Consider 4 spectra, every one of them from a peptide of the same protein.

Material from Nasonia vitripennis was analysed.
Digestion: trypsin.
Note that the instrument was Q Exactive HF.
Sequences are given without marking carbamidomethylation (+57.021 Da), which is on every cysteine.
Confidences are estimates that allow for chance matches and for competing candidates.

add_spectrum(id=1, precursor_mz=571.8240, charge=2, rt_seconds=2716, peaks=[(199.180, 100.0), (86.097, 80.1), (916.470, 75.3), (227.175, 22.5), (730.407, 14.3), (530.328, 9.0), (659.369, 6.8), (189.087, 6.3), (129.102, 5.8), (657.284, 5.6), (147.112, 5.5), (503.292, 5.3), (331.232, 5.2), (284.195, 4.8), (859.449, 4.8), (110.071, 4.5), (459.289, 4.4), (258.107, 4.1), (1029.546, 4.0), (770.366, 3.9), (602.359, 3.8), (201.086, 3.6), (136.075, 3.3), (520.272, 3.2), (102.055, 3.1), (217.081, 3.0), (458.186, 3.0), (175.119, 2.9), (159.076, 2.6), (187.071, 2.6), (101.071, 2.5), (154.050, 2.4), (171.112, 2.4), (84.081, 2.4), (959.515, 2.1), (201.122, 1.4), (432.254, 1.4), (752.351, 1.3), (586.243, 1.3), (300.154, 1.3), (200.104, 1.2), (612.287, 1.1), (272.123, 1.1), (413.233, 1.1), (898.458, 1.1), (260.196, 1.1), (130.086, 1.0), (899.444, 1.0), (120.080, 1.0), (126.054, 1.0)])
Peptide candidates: {"LIGEAEAQALK": 0.99}
Interpreted peaks: K-NH3 immonium 84.081 | L/I immonium 86.097 | Q immonium 101.071 | E immonium 102.055 | y1-H2O 129.102 | y1-NH3 130.086 | y1 147.112 | internal GE-CO 159.076 | internal IG 171.112 | internal GE 187.071 | a2 199.180 | internal AQ 200.104 | internal EA 201.086 | b2 227.175 | internal GEA 258.107 | y2 260.196 | internal AEA 272.123 | b3 284.195 | internal IGE 300.154 | y3 331.232 | b4 413.233 | y4 459.289 | y5 530.328 | y6 659.369 | y7 730.407 | y8 859.449 | y9-H2O 898.458 | y9-NH3 899.444 | y9 916.470 | y10 1029.546

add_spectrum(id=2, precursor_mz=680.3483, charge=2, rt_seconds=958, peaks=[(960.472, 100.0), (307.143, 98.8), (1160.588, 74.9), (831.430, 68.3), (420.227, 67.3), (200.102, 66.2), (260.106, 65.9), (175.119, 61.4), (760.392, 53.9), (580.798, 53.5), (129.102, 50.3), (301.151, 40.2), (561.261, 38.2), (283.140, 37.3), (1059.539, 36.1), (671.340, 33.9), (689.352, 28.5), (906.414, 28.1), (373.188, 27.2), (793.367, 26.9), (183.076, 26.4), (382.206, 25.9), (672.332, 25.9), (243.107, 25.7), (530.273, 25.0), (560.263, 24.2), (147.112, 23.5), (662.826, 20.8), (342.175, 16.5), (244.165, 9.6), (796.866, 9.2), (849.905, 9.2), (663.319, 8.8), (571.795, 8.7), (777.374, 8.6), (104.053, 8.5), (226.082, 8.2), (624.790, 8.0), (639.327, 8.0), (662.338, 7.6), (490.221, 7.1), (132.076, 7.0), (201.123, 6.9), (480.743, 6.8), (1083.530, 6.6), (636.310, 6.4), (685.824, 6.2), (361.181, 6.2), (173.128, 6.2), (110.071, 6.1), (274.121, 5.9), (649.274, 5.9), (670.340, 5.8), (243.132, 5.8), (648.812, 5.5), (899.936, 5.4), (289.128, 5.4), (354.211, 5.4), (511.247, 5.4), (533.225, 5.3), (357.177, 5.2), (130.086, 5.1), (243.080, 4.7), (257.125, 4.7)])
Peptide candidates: {"AQTVEAAKAEADR": 0.99}
Interpreted peaks: internal TV-CO 173.128 | y1 175.119 | b2-NH3 183.076 | b2 200.102 | internal TV 201.123 | b3-H2O 283.140 | b3 301.151 | y3 361.181 | b4-H2O 382.206 | y9 2+ 480.743 | y4 490.221 | b5-H2O 511.247 | y10 2+ 530.273 | y5 561.261 | y11-H2O 2+ 571.795 | y11 2+ 580.798 | y12-NH3 2+ 636.310 | b7 671.340 | y6-NH3 672.332 | y6 689.352 | y7 760.392 | y8 831.430 | y9 960.472 | y10 1059.539 | y11 1160.588

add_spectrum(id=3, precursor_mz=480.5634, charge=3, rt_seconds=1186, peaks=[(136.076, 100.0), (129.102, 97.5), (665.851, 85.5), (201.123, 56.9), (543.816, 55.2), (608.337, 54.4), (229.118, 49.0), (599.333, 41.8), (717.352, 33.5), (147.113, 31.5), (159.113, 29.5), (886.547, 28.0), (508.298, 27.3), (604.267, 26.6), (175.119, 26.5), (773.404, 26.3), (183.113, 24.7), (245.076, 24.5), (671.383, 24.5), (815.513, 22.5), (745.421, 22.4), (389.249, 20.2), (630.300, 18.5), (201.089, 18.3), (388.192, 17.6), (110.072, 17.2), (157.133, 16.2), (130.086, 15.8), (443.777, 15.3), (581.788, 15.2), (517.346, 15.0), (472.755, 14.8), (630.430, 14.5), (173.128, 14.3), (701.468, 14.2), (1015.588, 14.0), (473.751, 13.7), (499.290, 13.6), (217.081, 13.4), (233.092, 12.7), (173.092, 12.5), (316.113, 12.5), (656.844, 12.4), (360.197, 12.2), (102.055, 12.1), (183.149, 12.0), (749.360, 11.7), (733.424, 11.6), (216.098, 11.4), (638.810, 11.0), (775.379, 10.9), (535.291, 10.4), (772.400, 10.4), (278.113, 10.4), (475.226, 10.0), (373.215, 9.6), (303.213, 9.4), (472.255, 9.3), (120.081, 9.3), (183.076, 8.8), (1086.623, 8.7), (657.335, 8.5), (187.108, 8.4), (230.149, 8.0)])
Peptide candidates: {"YNTDTKIEDNAR": 0.99}
Interpreted peaks: E immonium 102.055 | Y immonium 136.076 | y1 175.119 | b2 278.113 | y3 360.197 | y10 3+ 388.192 | y8 2+ 473.751 | y4 475.226 | y10 2+ 581.788 | y5 604.267 | y11-NH3 2+ 630.300 | y11 2+ 638.810 | y6 717.352

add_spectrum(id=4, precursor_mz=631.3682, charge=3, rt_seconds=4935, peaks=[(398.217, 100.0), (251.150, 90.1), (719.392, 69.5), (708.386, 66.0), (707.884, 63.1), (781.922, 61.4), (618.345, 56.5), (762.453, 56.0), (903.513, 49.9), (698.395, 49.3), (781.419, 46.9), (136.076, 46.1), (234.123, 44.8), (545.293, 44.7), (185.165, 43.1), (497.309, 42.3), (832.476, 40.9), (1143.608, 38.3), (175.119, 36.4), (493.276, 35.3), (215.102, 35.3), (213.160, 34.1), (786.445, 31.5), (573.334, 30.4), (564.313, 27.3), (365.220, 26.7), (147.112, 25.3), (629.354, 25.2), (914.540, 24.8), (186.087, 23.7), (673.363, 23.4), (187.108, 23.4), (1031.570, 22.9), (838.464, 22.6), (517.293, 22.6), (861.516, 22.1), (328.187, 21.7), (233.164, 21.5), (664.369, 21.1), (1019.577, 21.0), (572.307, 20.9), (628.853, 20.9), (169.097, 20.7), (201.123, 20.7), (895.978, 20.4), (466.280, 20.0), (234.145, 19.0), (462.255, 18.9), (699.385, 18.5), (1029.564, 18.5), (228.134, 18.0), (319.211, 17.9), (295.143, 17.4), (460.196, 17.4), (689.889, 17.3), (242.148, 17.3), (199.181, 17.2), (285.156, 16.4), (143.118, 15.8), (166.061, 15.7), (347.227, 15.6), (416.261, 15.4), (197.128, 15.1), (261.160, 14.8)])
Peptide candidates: {"LVGQVPPAVQALTGVDLSK": 0.99}
Interpreted peaks: y1 147.112 | a2 185.165 | b2 213.160 | y2 234.145 | internal VGQ 285.156 | y3 347.227 | internal VPPA 365.220 | y4 462.255 | internal PPAVQ 493.276 | b5 497.309 | internal PPAVQA 564.313 | y6 618.345 | y14-NH3 2+ 689.889 | y14 2+ 698.395 | y7 719.392 | b8 762.453 | y8 832.476 | b9 861.516 | y9 903.513 | y10 1031.570
Likely interfering peptide: VDIFSAINDKLQEQLR/3 at m/z 630.34, with y1 175.119 | b2 215.102 | b3 328.187 | y3 416.261 | y5 673.363 | y6 786.445 | y7 914.540 | y8 1029.564 | y9 1143.608

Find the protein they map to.
Band 7 domain-containing protein (A0A7M7H8W5).

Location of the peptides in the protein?
YNTDTKIEDNAR (206-217), AQTVEAAKAEADR (306-318), LIGEAEAQALK (321-331), LVGQVPPAVQALTGVDLSK (397-415).

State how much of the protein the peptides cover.
55 of 424 amino acid residues (13%).